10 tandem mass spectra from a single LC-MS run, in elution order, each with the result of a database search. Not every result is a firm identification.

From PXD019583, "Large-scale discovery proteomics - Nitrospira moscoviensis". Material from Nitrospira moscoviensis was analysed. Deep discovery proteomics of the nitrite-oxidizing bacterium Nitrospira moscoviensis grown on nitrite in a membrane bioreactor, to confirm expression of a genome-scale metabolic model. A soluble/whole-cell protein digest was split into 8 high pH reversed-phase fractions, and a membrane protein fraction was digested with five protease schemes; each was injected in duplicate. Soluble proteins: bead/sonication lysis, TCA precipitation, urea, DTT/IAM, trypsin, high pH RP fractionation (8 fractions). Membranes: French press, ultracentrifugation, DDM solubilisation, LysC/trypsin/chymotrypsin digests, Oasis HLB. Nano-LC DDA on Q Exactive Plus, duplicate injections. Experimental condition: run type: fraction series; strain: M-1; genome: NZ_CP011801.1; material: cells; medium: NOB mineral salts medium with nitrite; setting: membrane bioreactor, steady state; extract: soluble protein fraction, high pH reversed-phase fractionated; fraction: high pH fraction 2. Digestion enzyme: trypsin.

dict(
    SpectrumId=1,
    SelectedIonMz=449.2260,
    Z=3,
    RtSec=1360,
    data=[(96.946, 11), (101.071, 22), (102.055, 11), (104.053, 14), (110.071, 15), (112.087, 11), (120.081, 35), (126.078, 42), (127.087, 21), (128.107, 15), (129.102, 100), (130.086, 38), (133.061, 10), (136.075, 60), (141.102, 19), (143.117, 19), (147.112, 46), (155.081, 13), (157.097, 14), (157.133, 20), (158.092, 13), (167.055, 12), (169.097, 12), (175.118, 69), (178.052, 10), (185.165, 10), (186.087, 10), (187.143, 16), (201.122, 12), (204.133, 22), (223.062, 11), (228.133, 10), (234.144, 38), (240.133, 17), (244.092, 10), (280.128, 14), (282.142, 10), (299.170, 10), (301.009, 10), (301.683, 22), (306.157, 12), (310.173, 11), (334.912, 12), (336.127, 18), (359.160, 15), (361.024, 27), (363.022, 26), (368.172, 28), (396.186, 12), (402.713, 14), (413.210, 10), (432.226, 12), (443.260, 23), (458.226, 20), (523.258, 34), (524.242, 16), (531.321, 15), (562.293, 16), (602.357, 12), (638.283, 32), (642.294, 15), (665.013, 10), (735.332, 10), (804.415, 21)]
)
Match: QGLDQSDAIRDK [99%]
Calculated monoisotopic mass: 1344.6634 Da; Bond coverage: 6 of 11
Peak identities: a1 (101.071), imm. R-NH3 (112.087), y1-H2O (129.102), y1-NH3 (130.086), y1 (147.112), a2 (158.092), b2 (186.087), b3-NH3 (282.142), b3 (299.170), y5++ (301.683), b4-H2O (396.186), y7++ (402.713), y8-NH3++ (458.226), b5-H2O (524.242), y4 (531.321), y5 (602.357), y7 (804.415)

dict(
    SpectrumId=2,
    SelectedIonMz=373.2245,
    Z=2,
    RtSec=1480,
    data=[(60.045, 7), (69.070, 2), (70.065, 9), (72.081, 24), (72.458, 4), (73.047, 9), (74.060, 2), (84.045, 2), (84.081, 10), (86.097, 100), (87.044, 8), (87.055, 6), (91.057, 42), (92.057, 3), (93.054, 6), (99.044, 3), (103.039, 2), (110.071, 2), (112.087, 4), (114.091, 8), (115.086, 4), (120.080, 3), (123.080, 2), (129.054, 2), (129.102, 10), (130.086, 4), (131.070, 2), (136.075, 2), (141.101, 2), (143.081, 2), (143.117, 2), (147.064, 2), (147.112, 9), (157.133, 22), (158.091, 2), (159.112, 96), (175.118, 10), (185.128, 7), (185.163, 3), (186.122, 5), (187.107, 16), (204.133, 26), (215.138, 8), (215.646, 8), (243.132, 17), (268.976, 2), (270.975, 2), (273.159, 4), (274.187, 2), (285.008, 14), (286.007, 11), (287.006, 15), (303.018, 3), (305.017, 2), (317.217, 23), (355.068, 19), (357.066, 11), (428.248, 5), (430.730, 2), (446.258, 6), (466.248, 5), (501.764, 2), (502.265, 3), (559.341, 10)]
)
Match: SVIEIGK [99%]
Calculated monoisotopic mass: 744.4382 Da; Bond coverage: 5 of 6
Peak identities: a1 (60.045), imm. V (72.081), imm. E-H2O (84.045), imm. K-NH3 (84.081), imm. L/I (86.097), y1-H2O (129.102), y1-NH3 (130.086), y1 (147.112), a2 (159.112), y2-H2O (186.122), b2 (187.107), y2 (204.133), IE-CO internal (215.138), IE internal (243.132), y3 (317.217), y4-H2O (428.248), y4 (446.258), y5 (559.341)

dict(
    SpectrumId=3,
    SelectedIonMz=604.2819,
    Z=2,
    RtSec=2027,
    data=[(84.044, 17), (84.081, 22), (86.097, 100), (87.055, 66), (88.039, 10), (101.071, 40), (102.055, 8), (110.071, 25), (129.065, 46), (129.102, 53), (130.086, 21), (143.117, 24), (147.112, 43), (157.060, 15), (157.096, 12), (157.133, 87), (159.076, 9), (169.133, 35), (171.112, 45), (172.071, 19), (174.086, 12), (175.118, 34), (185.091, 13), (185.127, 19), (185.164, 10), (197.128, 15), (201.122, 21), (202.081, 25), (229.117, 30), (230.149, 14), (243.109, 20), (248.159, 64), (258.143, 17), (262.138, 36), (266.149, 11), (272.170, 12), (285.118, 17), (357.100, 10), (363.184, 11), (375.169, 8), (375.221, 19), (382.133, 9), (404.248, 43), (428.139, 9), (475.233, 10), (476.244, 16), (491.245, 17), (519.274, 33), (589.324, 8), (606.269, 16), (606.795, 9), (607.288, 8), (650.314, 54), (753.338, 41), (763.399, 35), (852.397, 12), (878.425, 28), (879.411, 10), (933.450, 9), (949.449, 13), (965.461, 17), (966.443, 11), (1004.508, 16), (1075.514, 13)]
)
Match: AGNSDLMDGVTK [99%]
Calculated monoisotopic mass: 1206.5551 Da; Bond coverage: 9 of 11
Peak identities: imm. K-NH3 (84.081), imm. L/I (86.097), imm. N (87.055), imm. D (88.039), a2 (101.071), b2 (129.065), y1-H2O (129.102), y1-NH3 (130.086), y1 (147.112), y2-H2O (230.149), b3 (243.109), y2 (248.159), y4 (404.248), b5-NH3 (428.139), y5 (519.274), y6 (650.314), y7 (763.399), y8 (878.425), y9 (965.461)
Further peaks fit a co-eluting peptide: VASPVFDGASEK [z=2] - b2 (171.112), b3 (258.143), y3 (363.184), y5 (491.245), y6 (606.269), y7 (753.338)

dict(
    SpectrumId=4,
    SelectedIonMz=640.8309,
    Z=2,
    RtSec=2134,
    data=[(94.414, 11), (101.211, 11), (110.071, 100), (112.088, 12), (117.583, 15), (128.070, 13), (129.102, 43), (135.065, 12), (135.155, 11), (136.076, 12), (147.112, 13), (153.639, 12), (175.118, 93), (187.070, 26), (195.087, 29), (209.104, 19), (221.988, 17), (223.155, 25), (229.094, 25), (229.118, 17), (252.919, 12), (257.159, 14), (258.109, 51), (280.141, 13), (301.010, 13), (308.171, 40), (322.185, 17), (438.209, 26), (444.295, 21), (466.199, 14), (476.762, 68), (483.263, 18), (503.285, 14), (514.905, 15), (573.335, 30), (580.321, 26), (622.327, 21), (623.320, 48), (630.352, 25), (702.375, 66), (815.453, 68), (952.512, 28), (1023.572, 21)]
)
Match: ADAAHIEEAVVR [99%]
Calculated monoisotopic mass: 1279.6521 Da; Bond coverage: 8 of 11
Peak identities: imm. H (110.071), imm. R-NH3 (112.088), y1 (175.118), b2 (187.070), AH internal (209.104), y2-NH3 (257.159), b3 (258.109), AAH internal (280.141), AHI internal (322.185), a5 (438.209), y4 (444.295), b5 (466.199), y8++ (476.762), y9-H2O++ (503.285), y5 (573.335), y6 (702.375), y7 (815.453), y8 (952.512), y9 (1023.572)

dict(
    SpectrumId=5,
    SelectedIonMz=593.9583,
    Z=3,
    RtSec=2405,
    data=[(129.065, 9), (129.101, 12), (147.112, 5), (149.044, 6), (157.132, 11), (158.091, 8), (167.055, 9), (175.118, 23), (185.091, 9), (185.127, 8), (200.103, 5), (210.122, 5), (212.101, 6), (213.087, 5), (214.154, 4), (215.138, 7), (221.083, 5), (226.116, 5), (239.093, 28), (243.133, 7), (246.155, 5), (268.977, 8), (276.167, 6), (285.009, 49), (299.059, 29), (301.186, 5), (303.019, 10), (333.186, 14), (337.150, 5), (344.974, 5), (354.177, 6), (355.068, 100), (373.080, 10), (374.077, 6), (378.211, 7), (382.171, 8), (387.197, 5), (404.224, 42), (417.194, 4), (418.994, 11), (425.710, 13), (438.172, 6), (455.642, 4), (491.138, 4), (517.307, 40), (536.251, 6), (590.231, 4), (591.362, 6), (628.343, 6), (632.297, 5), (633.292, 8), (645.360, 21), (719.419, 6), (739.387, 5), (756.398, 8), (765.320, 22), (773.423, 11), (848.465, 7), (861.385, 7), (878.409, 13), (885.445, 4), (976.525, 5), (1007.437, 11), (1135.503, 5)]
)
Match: AQQHANDLEQQLASAR [99%]
Calculated monoisotopic mass: 1778.8660 Da; Bond coverage: 11 of 15
Peak identities: y1-NH3 (158.091), y1 (175.118), b2 (200.103), y2 (246.155), y3 (333.186), y7-H2O++ (378.211), y4-NH3 (387.197), y4 (404.224), HAND internal (438.172), y5 (517.307), b5 (536.251), y6-NH3 (628.343), b11++ (632.297), y6 (645.360), y7-NH3 (756.398), b7 (765.320), y7 (773.423), b8-NH3 (861.385), b8 (878.409), y8-NH3 (885.445), b9 (1007.437), b10 (1135.503)

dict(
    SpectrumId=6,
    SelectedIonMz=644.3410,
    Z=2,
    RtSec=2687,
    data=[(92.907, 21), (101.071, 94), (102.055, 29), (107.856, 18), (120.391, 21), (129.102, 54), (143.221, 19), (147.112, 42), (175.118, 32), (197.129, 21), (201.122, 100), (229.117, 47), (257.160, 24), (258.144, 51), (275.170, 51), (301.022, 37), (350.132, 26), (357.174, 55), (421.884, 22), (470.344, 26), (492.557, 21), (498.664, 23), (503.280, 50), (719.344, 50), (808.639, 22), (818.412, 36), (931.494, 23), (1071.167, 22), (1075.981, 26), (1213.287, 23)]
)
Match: VEQLVTDLDQK [99%]
Calculated monoisotopic mass: 1286.6718 Da; Bond coverage: 7 of 10
Peak identities: imm. Q (101.071), imm. E (102.055), y1-H2O (129.102), y1 (147.112), a2 (201.122), b2 (229.117), y2-H2O (257.160), y2-NH3 (258.144), y2 (275.170), b3 (357.174), y4 (503.280), y6 (719.344), y7 (818.412), y8 (931.494)

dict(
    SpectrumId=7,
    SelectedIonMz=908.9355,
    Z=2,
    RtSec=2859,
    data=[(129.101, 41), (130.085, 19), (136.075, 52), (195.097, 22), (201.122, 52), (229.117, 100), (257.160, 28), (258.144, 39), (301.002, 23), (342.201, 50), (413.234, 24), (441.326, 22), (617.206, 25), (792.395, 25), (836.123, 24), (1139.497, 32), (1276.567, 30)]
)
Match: DLIAQHNLTDEEYQK [90%]
Calculated monoisotopic mass: 1815.8639 Da; Bond coverage: 5 of 14
Peak identities: y1-H2O (129.101), y1-NH3 (130.085), imm. Y (136.075), a2 (201.122), b2 (229.117), y2-H2O (257.160), y2-NH3 (258.144), b3 (342.201), b4 (413.234), b7 (792.395), y10 (1276.567)

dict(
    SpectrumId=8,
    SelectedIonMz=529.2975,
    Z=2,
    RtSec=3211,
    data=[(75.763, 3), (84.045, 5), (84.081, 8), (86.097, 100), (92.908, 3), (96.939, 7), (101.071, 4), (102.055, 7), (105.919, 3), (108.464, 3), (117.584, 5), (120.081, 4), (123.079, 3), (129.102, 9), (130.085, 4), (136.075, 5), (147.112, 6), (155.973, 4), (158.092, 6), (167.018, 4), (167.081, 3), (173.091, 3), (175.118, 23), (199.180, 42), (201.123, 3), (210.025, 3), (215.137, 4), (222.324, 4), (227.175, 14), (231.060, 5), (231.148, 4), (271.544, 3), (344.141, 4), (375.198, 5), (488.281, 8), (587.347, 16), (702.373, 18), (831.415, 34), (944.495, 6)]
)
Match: LLEDVIAER [99%]
Calculated monoisotopic mass: 1056.5815 Da; Bond coverage: 7 of 8
Peak identities: imm. E-H2O (84.045), imm. L/I (86.097), imm. E (102.055), y1-NH3 (158.092), y1 (175.118), a2 (199.180), b2 (227.175), EDV internal (344.141), y3 (375.198), y4 (488.281), y5 (587.347), y6 (702.373), y7 (831.415), y8 (944.495)

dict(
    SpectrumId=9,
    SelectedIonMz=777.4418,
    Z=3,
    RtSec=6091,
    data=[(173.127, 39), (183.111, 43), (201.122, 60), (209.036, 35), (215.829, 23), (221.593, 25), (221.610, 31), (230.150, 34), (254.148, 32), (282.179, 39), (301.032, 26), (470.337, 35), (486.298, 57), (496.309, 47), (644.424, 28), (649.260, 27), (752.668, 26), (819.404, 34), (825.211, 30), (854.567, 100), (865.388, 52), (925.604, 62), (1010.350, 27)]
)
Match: VTVEYSGEVAGLTVAPLTIAVLK [60%]
Peak identities: a2 (173.127), b2-H2O (183.111), b2 (201.122), b3-H2O (282.179), PLTIA internal (496.309), y6 (644.424), y8 (854.567), b8 (865.388), y9 (925.604)

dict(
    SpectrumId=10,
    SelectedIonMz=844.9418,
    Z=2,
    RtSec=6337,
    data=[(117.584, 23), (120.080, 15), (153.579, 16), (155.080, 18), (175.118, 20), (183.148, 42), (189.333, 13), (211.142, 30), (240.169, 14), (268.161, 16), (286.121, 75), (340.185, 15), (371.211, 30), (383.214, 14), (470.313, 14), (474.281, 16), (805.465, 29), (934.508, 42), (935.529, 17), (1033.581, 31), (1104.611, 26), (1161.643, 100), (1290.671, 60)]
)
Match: MGPLEGAVEFIAWLR [99%]
Calculated monoisotopic mass: 1687.8756 Da; Bond coverage: 9 of 14
Peak identities: imm. F (120.080), GP internal (155.080), y1 (175.118), PL-CO internal (183.148), PL internal (211.142), GPL internal (268.161), b3 (286.121), PLE internal (340.185), y3 (474.281), y6 (805.465), y7 (934.508), y8 (1033.581), y9 (1104.611), y10 (1161.643), y11 (1290.671)